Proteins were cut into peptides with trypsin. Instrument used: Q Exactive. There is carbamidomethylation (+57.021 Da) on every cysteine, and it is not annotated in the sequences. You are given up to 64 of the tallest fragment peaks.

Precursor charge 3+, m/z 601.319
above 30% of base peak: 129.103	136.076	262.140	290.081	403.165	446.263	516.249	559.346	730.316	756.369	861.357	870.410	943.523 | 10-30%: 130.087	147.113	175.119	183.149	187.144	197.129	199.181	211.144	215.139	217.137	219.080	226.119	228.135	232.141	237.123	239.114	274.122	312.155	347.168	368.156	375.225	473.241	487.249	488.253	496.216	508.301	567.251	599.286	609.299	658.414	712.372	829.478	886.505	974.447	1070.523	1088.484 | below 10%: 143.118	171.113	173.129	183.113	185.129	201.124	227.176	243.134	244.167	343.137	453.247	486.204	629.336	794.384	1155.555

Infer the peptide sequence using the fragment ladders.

A precursor at m/z 601.319 with charge 3+ means a neutral mass of 1800.935 Da.

y series from the C-terminal end, starting value H2O + H+ (19.018):
y1 147.113: +128.095 = K
y2 262.140: +115.027 = D
y3 375.225: +113.085 = L/I
y4 446.263: +71.038 = A
y5 559.346: +113.083 = L/I
y6 658.414: +99.068 = V
y8 829.478: +171.064 = a mass that would fit G + N
y9 886.505: +57.027 = G
y10 943.523: +57.018 = G
Whole peptide (MH+) minus the last y ion: 858.42 = an open gap

Starting from a proton (1.007), the b series reads from the N-terminus:
b2 274.122: +273.115 = a mass that would fit C(+57.02) + L/I, or S + W
b3 403.165: +129.043 = E
b4 516.249: +113.084 = L/I
b5 629.336: +113.087 = L/I

The complement of y 943.523 lies 230.09 from b 629.336: a mass that would fit E + T, or M + V

The steps fix <gap 273.115>ELL<gap 230.09>GG<gap 171.064>VLALDK, where a mass stands for residues that they leave open. L stands for leucine or isoleucine, which have the same mass.

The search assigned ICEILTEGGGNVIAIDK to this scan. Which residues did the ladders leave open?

IC(+57.02) weighs 273.115, for the gap of 273.115.
TE weighs 230.090, for the gap of 230.09.
GN weighs 171.064, for the gap of 171.064.
Its calculated mass is 1800.929 Da, and the precursor gives 1800.935.

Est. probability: 99%
Explained peaks: {"y1-H2O": 129.103, "y1-NH3": 130.087, "y1": 147.113, "internal IA": 185.129, "internal LT-CO": 187.144, "internal LT-H2O": 197.129, "internal IL-CO": 199.181, "internal LT": 215.139, "internal IL": 227.176, "internal EI": 243.134, "y2": 262.140, "b2": 274.122, "internal CE": 290.081, "y3": 375.225, "b3": 403.165, "y4": 446.263, "a4": 488.253, "b4": 516.249, "y5": 559.346, "b5": 629.336, "y6": 658.414, "b6-H2O": 712.372, "y8": 829.478, "y9": 886.505, "y10": 943.523}